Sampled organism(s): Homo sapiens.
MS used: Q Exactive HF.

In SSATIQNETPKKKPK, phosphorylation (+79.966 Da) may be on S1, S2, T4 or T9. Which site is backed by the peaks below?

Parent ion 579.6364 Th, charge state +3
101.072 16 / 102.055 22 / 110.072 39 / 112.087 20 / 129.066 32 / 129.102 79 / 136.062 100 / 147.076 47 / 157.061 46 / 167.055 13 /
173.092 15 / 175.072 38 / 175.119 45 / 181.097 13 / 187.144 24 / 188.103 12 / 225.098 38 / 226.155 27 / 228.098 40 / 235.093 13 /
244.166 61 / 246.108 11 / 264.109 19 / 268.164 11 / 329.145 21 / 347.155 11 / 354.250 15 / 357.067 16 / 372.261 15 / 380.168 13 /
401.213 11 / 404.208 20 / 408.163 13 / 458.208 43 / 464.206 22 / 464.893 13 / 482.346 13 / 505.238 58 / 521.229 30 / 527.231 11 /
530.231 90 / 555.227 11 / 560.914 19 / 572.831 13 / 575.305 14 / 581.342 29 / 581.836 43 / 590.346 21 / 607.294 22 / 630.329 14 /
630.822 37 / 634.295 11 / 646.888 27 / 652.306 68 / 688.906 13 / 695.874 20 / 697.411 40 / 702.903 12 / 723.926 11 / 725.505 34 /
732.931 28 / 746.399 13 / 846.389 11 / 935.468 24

The modification must be on T9, not on T4, to fit b4 at 347.155, y9++ at 575.305 and y11++ at 695.874. b2 at 175.072, y9++ at 575.305 and y11++ at 695.874: consistent with T9, not with S2. Evidence: b2 at 175.072, y9++ at 575.305 and y11++ at 695.874. Fits T9. Does not fit S1. Site = T9; peptide = SSATIQNET(ph)PKKKPK.

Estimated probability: 99%
Annotation:
101.072,immonium Q
102.055,immonium E
129.102,y1-H2O
147.076,a2
157.061,b2-H2O
175.072,b2
226.155,y2-H2O
228.098,b3-H2O
244.166,y2
246.108,b3
329.145,b4-H2O
347.155,b4
354.250,y3-H2O
372.261,y3
482.346,y4-H2O
575.305,y9++
590.346,y10-H3PO4++
630.329,y10-H2O++
630.822,y10-NH3++
646.888,y11-H3PO4++
695.874,y11++
697.411,y12-H3PO4++
725.505,y6
732.931,y13-H3PO4++
746.399,y12++